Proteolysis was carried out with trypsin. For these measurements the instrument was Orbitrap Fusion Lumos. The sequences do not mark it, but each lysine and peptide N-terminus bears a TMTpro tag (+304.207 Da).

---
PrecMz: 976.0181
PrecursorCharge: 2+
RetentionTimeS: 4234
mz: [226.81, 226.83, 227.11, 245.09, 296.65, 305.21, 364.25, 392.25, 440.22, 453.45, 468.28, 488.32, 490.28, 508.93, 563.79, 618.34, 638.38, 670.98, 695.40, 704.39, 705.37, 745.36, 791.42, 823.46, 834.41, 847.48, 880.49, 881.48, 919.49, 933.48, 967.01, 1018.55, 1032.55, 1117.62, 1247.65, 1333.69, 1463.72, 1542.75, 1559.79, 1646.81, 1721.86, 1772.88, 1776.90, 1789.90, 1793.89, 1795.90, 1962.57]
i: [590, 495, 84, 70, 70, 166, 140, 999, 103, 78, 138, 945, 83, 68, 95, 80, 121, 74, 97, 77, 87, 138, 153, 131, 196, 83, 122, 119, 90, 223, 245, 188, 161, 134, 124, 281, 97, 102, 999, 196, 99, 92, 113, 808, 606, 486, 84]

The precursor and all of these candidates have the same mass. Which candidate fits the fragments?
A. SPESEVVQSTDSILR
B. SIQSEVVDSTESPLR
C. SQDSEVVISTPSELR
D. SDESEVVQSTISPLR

A, namely SPESEVVQSTDSILR. Per candidate, the matched b and y ions number 17 for A, 3 for B, 3 for C and 3 for D.

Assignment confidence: 99%
Ions assigned:
mz,ion
305.21,cleaved tag
364.25,a1
392.25,b1
488.32,y4
618.34,b3
704.39,y6
705.37,b4
791.42,y7
834.41,b5
919.49,y8
933.48,b6
967.01,prec-H2O++
1018.55,y9
1032.55,b7
1117.62,y10
1247.65,b9
1333.69,y12
1463.72,b11
1542.75,y14-NH3
1559.79,y14
1646.81,b13-NH3
1776.90,b14
Probably mixed in: YAVGQGPM(ox)WVVVNAH [z=2] - y2 227.11, y4 440.22, b3 638.38, b4 695.40, b5 823.46, b6 880.49